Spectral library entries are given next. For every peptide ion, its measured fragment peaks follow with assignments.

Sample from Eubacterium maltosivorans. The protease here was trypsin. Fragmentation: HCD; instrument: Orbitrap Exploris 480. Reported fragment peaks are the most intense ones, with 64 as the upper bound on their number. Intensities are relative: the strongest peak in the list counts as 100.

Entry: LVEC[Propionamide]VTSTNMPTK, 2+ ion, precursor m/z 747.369
106.042,6
112.267,6
142.117,8
147.058,11
173.233,8
185.165,66 = a2
197.848,7
213.159,45 = b2
298.140,14
304.098,12
342.202,12 = b3
345.214,33 = y3
411.221,12
484.987,8
488.245,8
516.250,9 = b4
527.811,29
691.342,13 = y6
778.373,28 = y7
852.141,7
879.422,100 = y8
978.483,42 = y9
1152.559,32
1153.547,17
1232.798,7
1244.787,7
1263.593,8
1281.573,46 = y11
Probability: 90%